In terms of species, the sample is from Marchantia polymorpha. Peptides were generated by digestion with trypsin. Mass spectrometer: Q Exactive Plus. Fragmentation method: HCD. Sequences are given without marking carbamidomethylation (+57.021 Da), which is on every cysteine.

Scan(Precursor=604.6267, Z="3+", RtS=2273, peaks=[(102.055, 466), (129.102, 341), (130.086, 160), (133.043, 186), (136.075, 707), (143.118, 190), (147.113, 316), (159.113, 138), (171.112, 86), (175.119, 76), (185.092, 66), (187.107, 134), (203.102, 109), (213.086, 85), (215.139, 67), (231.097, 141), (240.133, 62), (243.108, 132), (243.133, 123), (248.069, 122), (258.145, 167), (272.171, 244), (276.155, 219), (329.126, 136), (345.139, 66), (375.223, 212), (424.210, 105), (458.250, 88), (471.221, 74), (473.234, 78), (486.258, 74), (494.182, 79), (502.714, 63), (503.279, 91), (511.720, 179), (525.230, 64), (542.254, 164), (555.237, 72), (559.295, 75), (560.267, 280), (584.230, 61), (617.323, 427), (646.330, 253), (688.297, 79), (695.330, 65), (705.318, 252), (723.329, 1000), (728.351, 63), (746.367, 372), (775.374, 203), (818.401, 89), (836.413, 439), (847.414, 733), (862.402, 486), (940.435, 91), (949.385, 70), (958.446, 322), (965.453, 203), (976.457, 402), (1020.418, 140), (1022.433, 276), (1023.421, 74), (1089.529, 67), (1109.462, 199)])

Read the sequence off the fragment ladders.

In neutral form, the 3+ precursor at m/z 604.6267 has a mass of 1810.858 Da.

The y ladder begins at 19.018 (water plus a proton) and is read from the C-terminus:
y1 147.113: +128.095 = K
y2 276.155: +129.042 = E
y3 375.223: +99.068 = V
y4 503.279: +128.056 = Q
y5 617.323: +114.044 = N
y6 746.367: +129.044 = E
y7 847.414: +101.047 = T
y8 976.457: +129.043 = E
Delta (MH+ - last y): 835.41 = a stretch of undetermined residues

b ions, from the N-terminus, starting at a proton (1.007):
b? 473.234: +472.227 = a stretch of undetermined residues
b? 560.267: +87.033 = S
b? 723.329: +163.062 = Y
b? 836.413: +113.084 = L/I
b? 965.453: +129.040 = E

Combined: {472.227}SYLETENQVEK. These steps give only the mass of each gap. L = Leu or Ile.

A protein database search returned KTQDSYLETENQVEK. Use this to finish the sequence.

472.227 = KTQD (calculated 472.228)
Calculated mass 1810.858 Da; observed 1810.858 Da.

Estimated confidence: very strong
Assignments: 147.113 = y1 | 276.155 = y2 | 375.223 = y3 | 503.279 = y4 | 617.323 = y5 | 746.367 = y6 | 847.414 = y7 | 424.210 = y7++ | 976.457 = y8 | 473.234 = b4 | 560.267 = b5 | 723.329 = b6 | 836.413 = b7 | 965.453 = b8 | 129.102 = y1-H2O | 130.086 = y1-NH3 | 258.145 = y2-H2O | 486.258 = y4-NH3 | 728.351 = y6-H2O | 958.446 = y8-H2O | 542.254 = b5-H2O | 705.318 = b6-H2O | 818.401 = b7-H2O | 695.330 = a6 | 203.102 = internal ET-CO | 213.086 = internal ET-H2O | 215.139 = internal LE-CO | 231.097 = internal ET | 243.108 = internal NQ | 243.133 = internal LE | 345.139 = internal TQD | 471.221 = internal ENQV | 102.055 = Imm-E | 136.075 = Imm-Y
Apparently also in the isolation window: VSCSESTWPR (2+, m/z 604.77): 175.119 = y1 | 187.107 = b2 | 272.171 = y2 | 458.250 = y3 | 559.295 = y4 | 646.330 = y5 | 775.374 = y6 | 862.402 = y7 | 1022.433 = y8 | 1109.462 = y9